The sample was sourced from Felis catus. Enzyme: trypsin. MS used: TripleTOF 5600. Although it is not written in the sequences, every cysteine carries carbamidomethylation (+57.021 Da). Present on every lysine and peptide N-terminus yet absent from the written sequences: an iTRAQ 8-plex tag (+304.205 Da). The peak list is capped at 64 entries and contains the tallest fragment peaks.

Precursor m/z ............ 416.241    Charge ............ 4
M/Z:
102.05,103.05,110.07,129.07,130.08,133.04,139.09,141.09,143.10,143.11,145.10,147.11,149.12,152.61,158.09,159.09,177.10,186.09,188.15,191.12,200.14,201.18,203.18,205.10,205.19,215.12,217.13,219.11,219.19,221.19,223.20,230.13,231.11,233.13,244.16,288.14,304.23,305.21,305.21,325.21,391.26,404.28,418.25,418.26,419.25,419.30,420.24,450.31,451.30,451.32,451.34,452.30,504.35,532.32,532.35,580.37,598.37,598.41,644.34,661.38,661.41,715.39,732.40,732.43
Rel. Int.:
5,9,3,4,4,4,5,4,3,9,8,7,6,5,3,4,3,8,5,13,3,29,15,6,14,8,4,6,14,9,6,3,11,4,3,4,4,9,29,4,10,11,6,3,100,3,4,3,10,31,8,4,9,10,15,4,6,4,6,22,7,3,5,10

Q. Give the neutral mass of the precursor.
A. M = (m/z − 1.00728) × 4 = 1660.935 Da.

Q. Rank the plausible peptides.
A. NIEAFGQFK [98%]

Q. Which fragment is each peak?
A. 419.25 b1 | 451.32 y1 | 305.21 tag ion | 661.38 b3 | 532.35 b2 | 732.43 b4 | 391.26 a1 | 504.35 a2 | 102.05 Imm-E | 715.39 b4-NH3

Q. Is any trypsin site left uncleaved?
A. The peptide contains none.

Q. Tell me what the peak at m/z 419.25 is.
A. m/z 419.25 is identified as b1, representing the first residue (N), charge 1+.